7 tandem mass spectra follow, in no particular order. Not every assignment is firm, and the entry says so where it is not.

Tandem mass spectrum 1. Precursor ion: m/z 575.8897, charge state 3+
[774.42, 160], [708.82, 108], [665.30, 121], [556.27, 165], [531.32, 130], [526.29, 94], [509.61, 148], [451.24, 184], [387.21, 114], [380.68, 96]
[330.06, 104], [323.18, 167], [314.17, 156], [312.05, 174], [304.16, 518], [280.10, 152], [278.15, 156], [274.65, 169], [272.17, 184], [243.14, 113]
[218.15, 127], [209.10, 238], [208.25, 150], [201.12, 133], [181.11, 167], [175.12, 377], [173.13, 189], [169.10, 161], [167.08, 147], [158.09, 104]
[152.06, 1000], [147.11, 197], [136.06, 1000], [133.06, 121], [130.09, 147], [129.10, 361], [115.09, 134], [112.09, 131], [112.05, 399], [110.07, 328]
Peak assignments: y1 (175.12); y2 (304.16); b2 (201.12); y1-NH3 (158.09); a2 (173.13); imm(R-NH3) (112.09)
Peptide: LSS[+79.9663]MAERPSTS[+79.9663]DER (prob. 10%); or LSS[+79.9663]MAERPS[+79.9663]TSDER (prob. 10%); or LSSMAERPS[+79.9663]TS[+79.9663]DER (prob. 10%); or LSS[+79.9663]MAERPST[+79.9663]SDER (prob. 10%)
The peaks do not settle the modification site.

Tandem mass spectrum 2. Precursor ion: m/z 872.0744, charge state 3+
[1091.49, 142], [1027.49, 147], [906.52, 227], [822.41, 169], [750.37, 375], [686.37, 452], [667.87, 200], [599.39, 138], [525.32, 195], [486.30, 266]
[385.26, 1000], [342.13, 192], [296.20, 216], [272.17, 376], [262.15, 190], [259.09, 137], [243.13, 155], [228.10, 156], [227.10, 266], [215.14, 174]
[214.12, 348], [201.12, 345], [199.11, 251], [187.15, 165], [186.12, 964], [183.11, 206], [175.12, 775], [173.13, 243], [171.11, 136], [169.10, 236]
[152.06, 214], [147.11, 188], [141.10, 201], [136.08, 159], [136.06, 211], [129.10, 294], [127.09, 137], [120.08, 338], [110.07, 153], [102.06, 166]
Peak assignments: y1 (175.12); y3 (385.26); y4 (486.30); y5 (599.39); b2 (201.12); b2-H2O (183.11); b3-H2O (296.20); a2 (173.13); imm(E) (102.06)
Peptide: VTIEESASSAVNGGSPTNS[+79.9663]M[+15.9949]LTPIR (prob. 25%); or VTIEESASSAVNGGS[+79.9663]PTNSM[+15.9949]LTPIR (prob. 20%); or VTIEESASSAVNGGSPT[+79.9663]NSM[+15.9949]LTPIR (prob. 5%)
The peaks do not settle the modification site.

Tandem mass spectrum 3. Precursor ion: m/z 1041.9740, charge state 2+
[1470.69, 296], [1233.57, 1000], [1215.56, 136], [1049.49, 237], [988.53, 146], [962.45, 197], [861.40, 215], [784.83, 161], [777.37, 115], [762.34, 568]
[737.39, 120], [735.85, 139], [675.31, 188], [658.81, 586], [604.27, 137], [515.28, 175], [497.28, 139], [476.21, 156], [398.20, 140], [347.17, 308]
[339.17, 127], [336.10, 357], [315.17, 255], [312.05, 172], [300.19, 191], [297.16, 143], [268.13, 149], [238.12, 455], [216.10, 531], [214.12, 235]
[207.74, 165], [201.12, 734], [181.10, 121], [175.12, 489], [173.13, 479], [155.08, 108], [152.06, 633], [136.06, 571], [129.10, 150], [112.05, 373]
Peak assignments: y1 (175.12); y3 (347.17); y4 (476.21); y5 (604.27); y6 (675.31); y7 (762.34); y8 (861.40); y9 (962.45); y10 (1049.49); y12 (1233.57); y15++ (784.83); b2 (201.12); b3 (300.19); b5 (515.28); y12-H2O (1215.56); y13-H3PO4++ (658.81); y15-H3PO4 (1470.69); y15-H3PO4++ (735.85); b5-H2O (497.28); a2 (173.13); internal PG (155.08); internal VN (214.12); internal NT (216.10); internal VNT-H2O (297.16); internal VNT (315.17); internal PGT[+79.9663] (336.10)
Peptide: SLVNTPGT[+79.9663]PSSTVSAQEGDR (prob. 99%)

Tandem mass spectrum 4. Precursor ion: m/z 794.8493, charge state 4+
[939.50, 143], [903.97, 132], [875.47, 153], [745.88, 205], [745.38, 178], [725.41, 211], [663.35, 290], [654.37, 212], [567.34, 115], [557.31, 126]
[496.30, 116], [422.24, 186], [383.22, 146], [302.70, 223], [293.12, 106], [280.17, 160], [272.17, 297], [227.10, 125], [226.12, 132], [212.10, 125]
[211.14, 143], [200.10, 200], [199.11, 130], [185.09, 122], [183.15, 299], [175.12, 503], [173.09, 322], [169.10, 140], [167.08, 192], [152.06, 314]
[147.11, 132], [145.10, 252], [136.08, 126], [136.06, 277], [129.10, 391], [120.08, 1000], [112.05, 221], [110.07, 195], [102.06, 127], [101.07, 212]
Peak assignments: y1 (175.12); y3 (383.22); y4 (496.30); y5 (567.34); y6 (654.37); y7 (725.41); b2 (173.09); b3-H2O (226.12); a2 (145.10); imm(Q) (101.07); imm(H) (110.07); imm(F) (120.08)
Peptide: TAAQFSVS[+79.9663]PSTFQS[+79.9663]PISSSSFM[+15.9949]ASALAHR (prob. 20%); or TAAQFS[+79.9663]VSPSTFQS[+79.9663]PISSSSFM[+15.9949]ASALAHR (prob. 5%); or TAAQFSVS[+79.9663]PSTFQSPISSSS[+79.9663]FM[+15.9949]ASALAHR (prob. 5%)
The peaks do not settle the modification site.

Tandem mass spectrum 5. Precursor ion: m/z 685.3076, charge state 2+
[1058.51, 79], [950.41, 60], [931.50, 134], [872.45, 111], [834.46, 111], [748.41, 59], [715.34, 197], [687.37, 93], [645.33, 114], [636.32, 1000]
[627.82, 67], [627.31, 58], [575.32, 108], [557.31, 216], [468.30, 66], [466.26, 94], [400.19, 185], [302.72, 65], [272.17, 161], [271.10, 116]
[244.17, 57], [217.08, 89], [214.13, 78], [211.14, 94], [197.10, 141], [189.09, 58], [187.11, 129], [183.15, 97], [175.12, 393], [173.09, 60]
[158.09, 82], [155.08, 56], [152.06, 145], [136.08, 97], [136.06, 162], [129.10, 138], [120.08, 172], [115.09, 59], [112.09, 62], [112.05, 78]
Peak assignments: y1 (175.12); b2 (214.13); b4 (400.19); b7 (715.34); y1-NH3 (158.09); y5-H3PO4 (557.31); y8-H3PO4 (872.45); y10-H3PO4 (1058.51); b2-NH3 (197.10); precursor-H3PO4++ (636.32); imm(R-NH3) (112.09)
Peptide: GRADSLDALS[+79.9663]ER (prob. 90%)

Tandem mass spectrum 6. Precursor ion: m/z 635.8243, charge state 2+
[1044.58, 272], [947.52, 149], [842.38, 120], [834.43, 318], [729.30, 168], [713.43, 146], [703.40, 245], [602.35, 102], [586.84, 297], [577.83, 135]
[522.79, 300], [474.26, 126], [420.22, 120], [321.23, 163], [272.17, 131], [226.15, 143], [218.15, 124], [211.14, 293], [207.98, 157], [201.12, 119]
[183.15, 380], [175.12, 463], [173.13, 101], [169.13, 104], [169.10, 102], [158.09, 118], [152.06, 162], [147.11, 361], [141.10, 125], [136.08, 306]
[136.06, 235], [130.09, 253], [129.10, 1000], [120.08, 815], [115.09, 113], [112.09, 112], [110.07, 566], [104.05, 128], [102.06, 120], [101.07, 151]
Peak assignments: y1 (175.12); b2 (226.15); y1-NH3 (158.09); y4-H3PO4 (474.26); y5-H3PO4 (602.35); y6-H3PO4 (703.40); y7-H3PO4 (834.43); y8-H3PO4 (947.52); y9-H3PO4 (1044.58); y9-H3PO4++ (522.79); b3-H2O (321.23); precursor-H3PO4++ (586.84); imm(M) (104.05); imm(R-NH3) (112.09)
Peptide: KPLMTKVS[+79.9663]MR (prob. 95%)

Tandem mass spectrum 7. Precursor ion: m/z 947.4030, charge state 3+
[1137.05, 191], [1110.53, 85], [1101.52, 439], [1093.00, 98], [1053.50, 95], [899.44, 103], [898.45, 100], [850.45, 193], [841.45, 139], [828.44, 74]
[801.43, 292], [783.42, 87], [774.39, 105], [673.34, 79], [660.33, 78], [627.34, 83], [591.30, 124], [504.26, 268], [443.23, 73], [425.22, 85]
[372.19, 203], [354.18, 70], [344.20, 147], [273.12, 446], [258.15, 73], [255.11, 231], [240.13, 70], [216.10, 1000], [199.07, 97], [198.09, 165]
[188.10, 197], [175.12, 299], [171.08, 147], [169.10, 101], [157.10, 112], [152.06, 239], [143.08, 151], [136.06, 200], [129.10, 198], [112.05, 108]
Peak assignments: y1 (175.12); y4 (504.26); y5 (591.30); y7 (801.43); b2 (216.10); b3 (273.12); b4 (372.19); b5 (443.23); y7-H2O (783.42); b2-H2O (198.09); b2-NH3 (199.07); b3-H2O (255.11); b4-H2O (354.18); b5-H2O (425.22); a2 (188.10); a4 (344.20); internal GV-CO (129.10); internal AA (143.08); internal GV (157.10); internal AP (169.10); internal TGV-H2O (240.13); internal TGV (258.15)
Peptide: NTGVAPS[+79.9663]SASQYSRDEAAS[+79.9663]PLSPTMR (prob. 20%); or NTGVAPSS[+79.9663]ASQYSRDEAAS[+79.9663]PLSPTMR (prob. 20%); or NTGVAPSSAS[+79.9663]QYSRDEAAS[+79.9663]PLSPTMR (prob. 15%); or NTGVAPSSASQYS[+79.9663]RDEAAS[+79.9663]PLSPTMR (prob. 15%)
The peaks do not settle the modification site.

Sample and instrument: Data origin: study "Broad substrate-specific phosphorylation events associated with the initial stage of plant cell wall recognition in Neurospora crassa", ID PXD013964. Origin (species): Neurospora crassa. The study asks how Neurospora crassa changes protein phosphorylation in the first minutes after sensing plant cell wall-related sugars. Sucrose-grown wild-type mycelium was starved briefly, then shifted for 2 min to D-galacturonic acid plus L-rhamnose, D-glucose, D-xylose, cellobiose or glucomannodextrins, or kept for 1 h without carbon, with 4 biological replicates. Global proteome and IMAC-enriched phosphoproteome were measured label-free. Mycelia lysed, reduced, alkylated, trypsin digested, C18 desalted; 200 µg peptides enriched for phosphopeptides by Fe3+-NTA IMAC; label-free LC-MS/MS on Q Exactive (HF) for global and phospho-proteome. The digesting enzyme was trypsin.